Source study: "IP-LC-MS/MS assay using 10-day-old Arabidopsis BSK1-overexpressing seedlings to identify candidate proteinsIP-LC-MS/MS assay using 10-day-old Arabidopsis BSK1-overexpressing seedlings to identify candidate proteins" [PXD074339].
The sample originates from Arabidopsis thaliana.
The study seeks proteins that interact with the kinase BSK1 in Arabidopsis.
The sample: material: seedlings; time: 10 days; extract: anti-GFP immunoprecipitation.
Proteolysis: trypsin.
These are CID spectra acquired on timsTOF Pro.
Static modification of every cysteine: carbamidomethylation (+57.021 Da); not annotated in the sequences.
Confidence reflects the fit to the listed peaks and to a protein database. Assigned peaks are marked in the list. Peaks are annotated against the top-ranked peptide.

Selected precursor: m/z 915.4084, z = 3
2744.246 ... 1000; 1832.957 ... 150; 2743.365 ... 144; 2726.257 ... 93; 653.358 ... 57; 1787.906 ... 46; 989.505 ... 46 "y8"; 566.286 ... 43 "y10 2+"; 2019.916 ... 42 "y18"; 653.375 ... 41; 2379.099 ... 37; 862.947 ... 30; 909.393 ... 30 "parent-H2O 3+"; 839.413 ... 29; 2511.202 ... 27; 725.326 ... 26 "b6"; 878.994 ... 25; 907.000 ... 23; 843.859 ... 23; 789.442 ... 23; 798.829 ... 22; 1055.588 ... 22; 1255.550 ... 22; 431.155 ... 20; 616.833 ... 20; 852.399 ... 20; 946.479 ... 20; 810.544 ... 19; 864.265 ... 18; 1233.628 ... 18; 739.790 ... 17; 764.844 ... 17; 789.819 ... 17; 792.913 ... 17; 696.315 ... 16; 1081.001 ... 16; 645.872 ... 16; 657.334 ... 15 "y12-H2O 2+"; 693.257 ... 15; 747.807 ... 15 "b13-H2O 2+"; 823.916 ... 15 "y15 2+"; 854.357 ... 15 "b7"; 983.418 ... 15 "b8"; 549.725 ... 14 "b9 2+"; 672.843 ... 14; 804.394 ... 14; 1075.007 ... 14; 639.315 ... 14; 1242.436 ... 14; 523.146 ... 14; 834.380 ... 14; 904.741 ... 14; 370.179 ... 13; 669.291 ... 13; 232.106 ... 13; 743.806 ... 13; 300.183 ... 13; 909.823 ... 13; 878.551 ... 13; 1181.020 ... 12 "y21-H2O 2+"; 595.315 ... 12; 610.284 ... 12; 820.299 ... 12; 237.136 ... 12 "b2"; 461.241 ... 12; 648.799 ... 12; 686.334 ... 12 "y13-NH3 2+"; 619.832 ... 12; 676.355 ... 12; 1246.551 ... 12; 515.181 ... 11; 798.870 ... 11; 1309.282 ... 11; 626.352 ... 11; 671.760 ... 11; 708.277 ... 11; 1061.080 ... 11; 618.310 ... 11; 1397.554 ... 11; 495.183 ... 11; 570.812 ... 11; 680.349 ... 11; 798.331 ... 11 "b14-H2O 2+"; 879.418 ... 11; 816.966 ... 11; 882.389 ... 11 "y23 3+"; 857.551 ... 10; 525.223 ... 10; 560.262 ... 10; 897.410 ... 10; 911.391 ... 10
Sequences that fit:
- VHEETEEEDEEGVTAAAEEEVREK - fairly high, 90%
PTMs: none | Elemental formula: C111H174N30O51 | Precursor error: +3.3 ppm | Explained intensity: 11% | Precursor neutral mass: 2743.203 Da | Residues the ladder does not order: E3-E6, E10-T14, A17-K24